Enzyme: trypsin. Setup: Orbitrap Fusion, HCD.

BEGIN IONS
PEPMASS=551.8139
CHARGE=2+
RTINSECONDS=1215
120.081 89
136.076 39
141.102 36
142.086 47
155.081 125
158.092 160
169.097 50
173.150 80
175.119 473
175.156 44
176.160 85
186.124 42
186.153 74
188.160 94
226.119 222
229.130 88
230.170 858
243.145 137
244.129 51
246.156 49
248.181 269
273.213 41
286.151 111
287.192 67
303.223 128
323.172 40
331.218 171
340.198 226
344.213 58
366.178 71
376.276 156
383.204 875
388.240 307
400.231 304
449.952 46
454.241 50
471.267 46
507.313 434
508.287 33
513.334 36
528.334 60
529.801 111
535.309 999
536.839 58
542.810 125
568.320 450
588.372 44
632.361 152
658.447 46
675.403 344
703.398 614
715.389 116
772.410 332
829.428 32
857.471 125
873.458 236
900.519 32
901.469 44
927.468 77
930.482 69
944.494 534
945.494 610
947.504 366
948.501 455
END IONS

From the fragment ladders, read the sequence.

Given a precursor m/z of 551.8139 and a charge of 2+, the neutral mass equals 1101.613 Da.

From a start of water plus a proton (19.018), the y ions read from the C-terminal end:
y1 175.119: +156.101 = R
y2 246.156: +71.037 = A
y4 400.231: +154.075 = a mass that would fit G + P
y5 471.267: +71.036 = A
y6 568.320: +97.053 = P
y7 715.389: +147.069 = F
y8 772.410: +57.021 = G
Final y -> MH+: 330.21 = T with the terminal +229.16

b series read N-terminus first; origin at a proton (1.007):
b1 331.218: +330.211 = T with the terminal +229.16
b2 388.240: +57.022 = G
b3 535.309: +147.069 = F
b4 632.361: +97.052 = P
b5 703.398: +71.037 = A
b7 857.471: +154.073 = a mass that would fit G + P
Last b ion to whole peptide (MH+, less water): 227.14 = a mass that would fit A + R, or L/I + N, or Q + V

So far the sequence reads (tmt)-TGFPA[154.073]AR, with masses in place of the unread parts.

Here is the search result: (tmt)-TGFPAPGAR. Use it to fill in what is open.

PG accounts for the 154.073 gap (calc. 154.074).
Its calculated mass is 1101.613 Da, and the precursor gives 1101.613.

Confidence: high, 99%
Peak identities: [(175.12, "y1"), (246.16, "y2"), (400.23, "y4"), (471.27, "y5"), (568.32, "y6"), (715.39, "y7"), (772.41, "y8"), (331.22, "b1"), (388.24, "b2"), (535.31, "b3"), (632.36, "b4"), (703.40, "b5"), (857.47, "b7"), (158.09, "y1-NH3"), (229.13, "y2-NH3"), (286.15, "y3-NH3"), (383.20, "y4-NH3"), (454.24, "y5-NH3"), (303.22, "a1"), (507.31, "a3"), (675.40, "a5"), (542.81, "parent-H2O++"), (141.10, "PA-CO internal"), (155.08, "PG internal"), (169.10, "PA internal"), (226.12, "APG internal"), (323.17, "PAPG internal"), (120.08, "immonium F"), (230.17, "tag ion")]